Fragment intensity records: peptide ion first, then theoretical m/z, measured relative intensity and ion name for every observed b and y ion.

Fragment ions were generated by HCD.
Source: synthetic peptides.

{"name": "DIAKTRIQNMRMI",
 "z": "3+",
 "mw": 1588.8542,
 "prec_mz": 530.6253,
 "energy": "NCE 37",
 "peakList": [[681.379,100,"y11^2+"],[645.860,30,"y10^2+"],[581.813,23,"y9^2+"],[229.118,12,"b2"],[531.289,6,"y8^2+"],[132.102,6,"y1"],[792.385,3,"y6"],[905.470,2,"y7"],[300.155,1,"b3"],[263.142,1,"y2"]]}

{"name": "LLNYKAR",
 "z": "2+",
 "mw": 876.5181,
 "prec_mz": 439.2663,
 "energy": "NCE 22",
 "peakList": [[651.357,100,"y5"],[326.182,54,"y5^2+"],[382.724,47,"y6^2+"],[227.175,30,"b2"],[537.314,23,"y4"],[764.441,13,"y6"],[374.251,12,"y3"],[341.218,10,"b3"],[246.156,5,"y2"],[175.119,2,"y1"],[703.414,2,"b6"]]}

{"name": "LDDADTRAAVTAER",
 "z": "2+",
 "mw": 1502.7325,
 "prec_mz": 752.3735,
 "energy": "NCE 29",
 "peakList": [[487.773,100,"y9^2+"],[638.318,82,"y12^2+"],[580.805,48,"y11^2+"],[175.119,19,"y1"],[1329.628,7,"b13"],[717.389,7,"y7"],[344.145,4,"b3"],[476.246,3,"y4"],[646.352,3,"y6"],[1028.501,3,"b10"],[545.286,3,"y10^2+"],[1200.585,2,"b12"],[787.358,2,"b7"],[929.432,2,"b9"],[437.249,2,"y8^2+"],[575.315,2,"y5"],[375.199,2,"y3"],[1129.548,1,"b11"],[229.118,1,"b2"],[695.831,1,"y13^2+"],[530.209,1,"b5"],[304.162,1,"y2"]]}

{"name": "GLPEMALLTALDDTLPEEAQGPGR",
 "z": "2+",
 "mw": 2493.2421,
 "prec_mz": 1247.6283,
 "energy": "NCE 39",
 "peakList": [[940.448,100,"y9"],[1154.580,67,"y11"],[1269.607,61,"y12"],[585.310,57,"y6"],[714.353,46,"y7"],[514.273,40,"y5"],[175.119,40,"y1"],[386.215,34,"y4"],[1384.634,33,"y13"],[1568.755,30,"y15"],[599.286,29,"b6"],[1669.803,25,"y16"],[1497.718,21,"y14"],[1053.532,17,"y10"],[712.370,16,"b7"]]}

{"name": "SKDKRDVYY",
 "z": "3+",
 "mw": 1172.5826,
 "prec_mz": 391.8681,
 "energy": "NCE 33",
 "peakList": [[182.081,100,"y1"],[365.696,54,"b6^2+"],[415.230,23,"b7^2+"],[730.384,23,"b6"],[216.134,15,"b2"],[331.161,10,"b3"],[829.453,10,"b7"],[496.762,9,"b8^2+"],[345.145,7,"y2"],[422.222,4,"y6^2+"],[308.182,2,"b5^2+"]]}

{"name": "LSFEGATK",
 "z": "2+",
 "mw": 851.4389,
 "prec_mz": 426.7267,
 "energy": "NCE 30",
 "peakList": [[739.362,100,"y7"],[652.330,72,"y6"],[147.113,34,"y1"],[376.219,30,"y4"],[201.123,30,"b2"],[505.262,28,"y5"],[253.134,18,"y5^2+"],[248.160,16,"y2"],[326.669,10,"y6^2+"],[319.198,3,"y3"]]}

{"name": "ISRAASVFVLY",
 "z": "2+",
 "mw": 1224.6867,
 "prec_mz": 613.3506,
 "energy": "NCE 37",
 "peakList": [[832.468,100,"b8"],[685.399,48,"b7"],[931.536,47,"b9"],[295.165,25,"y2"],[182.081,24,"y1"],[586.331,8,"b6"],[1044.620,4,"b10"],[357.224,4,"b3"],[499.299,2,"b5"],[343.203,2,"b7^2+"],[416.737,2,"b8^2+"],[394.234,1,"y3"],[428.262,1,"b4"],[640.370,1,"y5"],[466.272,1,"b9^2+"],[293.669,1,"b6^2+"],[1112.610,1,"y10"],[522.814,1,"b10^2+"]]}

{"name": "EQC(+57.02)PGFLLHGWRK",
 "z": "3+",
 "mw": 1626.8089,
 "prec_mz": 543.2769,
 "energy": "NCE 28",
 "peakList": [[605.846,100,"y10^2+"],[685.861,37,"y11^2+"],[683.374,14,"y5"],[557.319,13,"y9^2+"],[546.315,6,"y4"],[455.275,6,"y7^2+"],[147.113,5,"y1"],[796.458,4,"y6"],[258.108,4,"b2"],[528.809,3,"y8^2+"],[342.190,3,"y5^2+"],[398.732,2,"y6^2+"],[909.542,2,"y7"],[418.139,2,"b3"],[303.214,1,"y2"],[273.661,1,"y4^2+"]]}

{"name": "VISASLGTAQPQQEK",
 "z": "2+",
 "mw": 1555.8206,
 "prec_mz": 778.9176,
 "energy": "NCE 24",
 "peakList": [[629.325,100,"y5"],[986.490,95,"y9"],[1344.675,25,"y13"],[828.421,24,"y7"],[1186.606,23,"y11"],[213.160,22,"b2"],[929.469,22,"y8"],[1099.574,20,"y10"],[458.261,20,"b5"],[757.384,19,"y6"],[928.510,14,"b10"],[571.345,13,"b6"],[672.841,11,"y13^2+"],[300.192,10,"b3"],[276.155,7,"y2"],[1257.643,6,"y12"],[404.214,6,"y3"],[800.451,6,"b9"],[371.229,5,"b4"],[147.113,4,"y1"],[729.414,4,"b8"],[628.366,4,"b7"],[593.807,3,"y11^2+"],[550.291,3,"y10^2+"],[532.273,2,"y4"],[1281.680,2,"b13"],[1153.621,1,"b12"],[1410.722,1,"b14"],[493.749,1,"y9^2+"],[1025.563,1,"b11"],[465.238,1,"y8^2+"]]}

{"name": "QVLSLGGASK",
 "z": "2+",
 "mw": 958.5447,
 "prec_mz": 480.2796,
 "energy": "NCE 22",
 "peakList": [[732.425,100,"y8"],[619.341,100,"y7"],[419.225,94,"y5"],[532.309,48,"y6"],[366.716,40,"y8^2+"],[228.134,38,"b2"],[362.203,8,"y4"],[341.218,8,"b3"],[234.145,6,"y2"],[310.174,5,"y7^2+"],[831.493,4,"y9"],[147.113,4,"y1"],[305.182,2,"y3"],[428.250,2,"b4"],[416.250,2,"y9^2+"],[813.446,1,"b9"],[726.414,1,"b8"],[541.334,1,"b5"],[266.658,1,"y6^2+"]]}

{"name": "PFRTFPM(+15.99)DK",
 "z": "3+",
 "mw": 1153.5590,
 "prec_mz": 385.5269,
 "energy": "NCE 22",
 "peakList": [[529.260,100,"y8^2+"],[506.228,28,"y4"],[325.176,16,"b5^2+"],[504.734,12,"b8^2+"],[649.346,11,"b5"],[455.726,9,"y7^2+"],[147.113,8,"y1"],[253.618,8,"y4^2+"],[373.703,6,"b6^2+"],[447.221,5,"b7^2+"],[251.642,4,"b4^2+"],[262.140,3,"y2"],[409.175,3,"y3"],[401.230,3,"b3"],[502.277,2,"b4"],[201.118,2,"b3^2+"],[245.128,1,"b2"],[653.296,1,"y5"],[754.344,1,"y6"],[327.152,1,"y5^2+"],[893.434,1,"b7"]]}

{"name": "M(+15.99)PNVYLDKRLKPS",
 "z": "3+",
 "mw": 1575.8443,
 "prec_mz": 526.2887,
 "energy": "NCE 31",
 "peakList": [[364.742,100,"y6^2+"],[203.103,29,"y2"],[715.412,22,"y12^2+"],[560.330,17,"y9^2+"],[666.885,16,"y11^2+"],[609.864,10,"y10^2+"],[478.798,8,"y8^2+"],[245.095,6,"b2"],[849.381,5,"b7"],[458.207,4,"b4"],[422.256,3,"y7^2+"],[687.882,3,"b11^2+"],[106.050,2,"y1"],[843.505,2,"y7"],[359.138,2,"b3"],[728.478,2,"y6"],[1119.652,2,"y9"],[621.270,1,"b5"],[956.589,1,"y8"],[331.198,1,"y3"]]}

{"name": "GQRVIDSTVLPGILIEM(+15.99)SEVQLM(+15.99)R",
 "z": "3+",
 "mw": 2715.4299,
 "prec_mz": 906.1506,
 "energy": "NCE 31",
 "peakList": [[1069.600,100,"b10"],[956.516,53,"b9"],[669.368,30,"b6"],[1154.518,25,"y9"],[563.297,24,"y4"],[857.448,21,"b8"],[1223.674,19,"b12"],[878.440,17,"y7"],[175.119,17,"y1"],[435.238,16,"y3"],[662.365,16,"y5"],[824.426,14,"y14^2+"],[1025.475,13,"y8"],[1336.758,13,"b13"],[612.341,12,"b12^2+"],[1267.602,12,"y10"],[322.154,11,"y2"],[1449.842,11,"b14"],[791.408,9,"y6"],[668.883,9,"b13^2+"],[478.762,9,"b9^2+"],[1380.686,8,"y11"],[535.304,6,"b10^2+"],[725.425,5,"b14^2+"],[1647.844,5,"y14"],[429.227,5,"b8^2+"],[880.968,4,"y15^2+"],[554.341,4,"b5"],[1562.927,3,"b15"],[342.188,3,"b3"],[756.400,2,"b7"],[1141.607,2,"b21^2+"],[1691.969,2,"b16"]]}